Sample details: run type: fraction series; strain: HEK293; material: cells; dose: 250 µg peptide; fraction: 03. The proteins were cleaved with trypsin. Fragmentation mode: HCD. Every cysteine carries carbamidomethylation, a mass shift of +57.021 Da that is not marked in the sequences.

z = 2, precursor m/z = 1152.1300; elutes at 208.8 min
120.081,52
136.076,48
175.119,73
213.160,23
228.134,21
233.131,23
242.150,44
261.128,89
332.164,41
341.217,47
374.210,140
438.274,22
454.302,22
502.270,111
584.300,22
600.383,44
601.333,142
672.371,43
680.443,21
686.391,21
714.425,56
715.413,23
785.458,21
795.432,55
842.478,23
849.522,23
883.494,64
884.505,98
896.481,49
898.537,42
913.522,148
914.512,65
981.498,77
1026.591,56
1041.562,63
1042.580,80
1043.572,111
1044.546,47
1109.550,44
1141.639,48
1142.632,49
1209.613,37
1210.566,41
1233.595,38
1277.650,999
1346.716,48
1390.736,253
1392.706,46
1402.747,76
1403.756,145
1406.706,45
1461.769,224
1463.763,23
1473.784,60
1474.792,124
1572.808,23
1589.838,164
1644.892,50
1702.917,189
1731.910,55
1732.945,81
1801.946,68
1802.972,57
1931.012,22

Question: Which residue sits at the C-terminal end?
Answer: R = arginine.

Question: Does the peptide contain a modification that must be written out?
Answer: Yes, report oxidation on M1.

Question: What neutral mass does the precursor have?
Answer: (m/z − 1.00728) × 2 = 2302.245 Da.

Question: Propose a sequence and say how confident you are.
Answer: M[Oxidation]LLQVLQALPAQGESFTTLAR (confident)

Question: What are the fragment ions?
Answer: Imm-F 120.081 | y1 175.119 | internal VL 213.160 | internal QV 228.134 | a2 233.131 | internal LQ 242.150 | b2 261.128 | internal LQV 341.217 | b3 374.210 | b4-64 438.274 | internal LLQV 454.302 | b4 502.270 | b5-17 584.300 | b5 601.333 | b6 714.425 | y7 795.432 | b7 842.478 | b8-64 849.522 | b8-17 896.481 | b8 913.522 | y9 981.498 | b9 1026.591 | y10 1109.550 | y12 1277.650 | y13 1390.736 | y14 1461.769 | y15-17 1572.808 | y15 1589.838 | y16 1702.917 | y17 1801.946

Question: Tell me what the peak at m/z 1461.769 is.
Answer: Assignment for m/z 1461.769: y14, i.e. the last 14 residues (ALPAQGESFTTLAR), charge 1+.

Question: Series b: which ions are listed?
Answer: b2, b3, b4, b5, b6, b7, b8 and b9.